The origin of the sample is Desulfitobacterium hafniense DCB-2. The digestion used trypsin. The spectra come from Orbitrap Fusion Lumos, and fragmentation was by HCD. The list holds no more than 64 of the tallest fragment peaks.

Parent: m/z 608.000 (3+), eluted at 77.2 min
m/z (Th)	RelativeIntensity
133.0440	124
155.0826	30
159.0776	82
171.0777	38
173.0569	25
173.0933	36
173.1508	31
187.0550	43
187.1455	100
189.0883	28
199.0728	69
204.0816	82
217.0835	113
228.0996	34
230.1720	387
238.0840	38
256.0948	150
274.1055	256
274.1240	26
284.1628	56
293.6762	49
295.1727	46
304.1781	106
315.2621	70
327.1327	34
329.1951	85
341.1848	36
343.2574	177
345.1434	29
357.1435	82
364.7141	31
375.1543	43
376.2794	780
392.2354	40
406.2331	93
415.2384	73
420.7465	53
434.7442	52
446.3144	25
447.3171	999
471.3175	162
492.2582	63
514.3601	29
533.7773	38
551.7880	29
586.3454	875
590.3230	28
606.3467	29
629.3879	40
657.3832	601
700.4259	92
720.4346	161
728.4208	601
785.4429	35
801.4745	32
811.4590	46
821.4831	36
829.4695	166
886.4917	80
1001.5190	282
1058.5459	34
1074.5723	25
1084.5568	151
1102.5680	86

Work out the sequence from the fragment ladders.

The precursor ion at m/z 608.000 carries charge 3+, so its neutral mass is 1820.978 Da.

We read the y series from the C-terminus, starting from water plus a proton (19.018):
y1 376.2794: +357.2616 = K(+229.16)
y2 447.3171: +71.0377 = A
y4 720.4346: +273.1175 = perhaps C(+57.02) + L/I, or S + W (order unknown)
y5 821.4831: +101.0485 = T
MH+ exceeds the last y ion by 1000.50, corresponding to a stretch that the mass alone does not identify

Take a proton (1.007) as the start and read the b series from the N-terminus:
b1 343.2574: +342.2501 = L/I with the terminal +229.16
b2 471.3175: +128.0601 = Q
b3 586.3454: +115.0279 = D
b4 657.3832: +71.0378 = A
b5 728.4208: +71.0376 = A
b6 829.4695: +101.0487 = T
b7 886.4917: +57.0222 = G
b8 1001.5190: +115.0273 = D
b9 1102.5680: +101.0490 = T

That gives [TMT6plex]-LQDAATGDT{273.1175}AK[TMT6plex]; these steps do not settle the rest. L is written for L/I.

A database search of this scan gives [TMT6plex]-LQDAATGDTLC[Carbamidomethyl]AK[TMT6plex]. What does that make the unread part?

LC[Carbamidomethyl] accounts for the 273.1175 gap (calc. 273.115).
The peptide's calculated mass is 1820.971 Da.

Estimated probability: 99%
Ion assignments: 133.0440 imm(C(cam)) | 155.0826 AT-H2O internal | 159.0776 TG internal | 173.0569 GD internal | 173.0933 AT internal | 189.0883 DT-CO internal | 199.0728 DT-H2O internal | 217.0835 DT internal | 230.1720 intact tag | 256.0948 TGD-H2O internal | 274.1055 TGD internal | 274.1240 LC[Carbamidomethyl] internal | 304.1781 y3++ | 315.2621 a1 | 343.2574 b1 | 345.1434 ATGD internal | 375.1543 TGDT internal | 376.2794 y1 | 447.3171 y2 | 471.3175 b2 | 586.3454 b3 | 590.3230 y3-NH3 | 629.3879 a4 | 657.3832 b4 | 700.4259 a5 | 720.4346 y4 | 728.4208 b5 | 801.4745 a6 | 811.4590 b6-H2O | 821.4831 y5 | 829.4695 b6 | 886.4917 b7 | 1001.5190 b8 | 1074.5723 a9 | 1084.5568 b9-H2O | 1102.5680 b9